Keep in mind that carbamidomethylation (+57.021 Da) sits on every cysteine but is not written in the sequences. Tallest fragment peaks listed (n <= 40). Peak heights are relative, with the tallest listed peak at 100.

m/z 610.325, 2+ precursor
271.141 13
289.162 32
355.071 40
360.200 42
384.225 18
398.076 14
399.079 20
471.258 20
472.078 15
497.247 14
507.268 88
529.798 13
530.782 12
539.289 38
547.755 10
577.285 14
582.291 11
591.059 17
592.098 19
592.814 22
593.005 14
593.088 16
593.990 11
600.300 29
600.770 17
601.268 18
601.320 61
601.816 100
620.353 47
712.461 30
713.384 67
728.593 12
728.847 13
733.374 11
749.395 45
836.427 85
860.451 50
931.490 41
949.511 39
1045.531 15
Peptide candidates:
1. AAQLSEIFANR (confidence 99%)
Elemental formula: C53H86N16O17
Calculated monoisotopic mass: 1218.6357 Da
Explained intensity: 70%
Bond coverage: 9 of 10
Protein's organism: Staphylococcus aureus
Neutral mass: 1218.635 Da
Order taken from the database: none
Annotated peaks: 271.141 b3, 289.162 y2, 360.200 y3, 384.225 b4, 471.258 b5, 507.268 y4, 539.289 y9²⁺, 582.291 b6-H2O, 600.300 b6, 601.320 precursor-H2O²⁺, 601.816 precursor-NH3²⁺, 620.353 y5, 713.384 b7, 749.395 y6, 836.427 y7, 860.451 b8, 931.490 b9, 949.511 y8, 1045.531 b10

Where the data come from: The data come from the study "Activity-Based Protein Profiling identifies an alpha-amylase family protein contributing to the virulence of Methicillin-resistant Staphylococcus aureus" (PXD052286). Taxon: Staphylococcus aureus. The protease here was trypsin. How were the spectra acquired? On LTQ Orbitrap, using CID.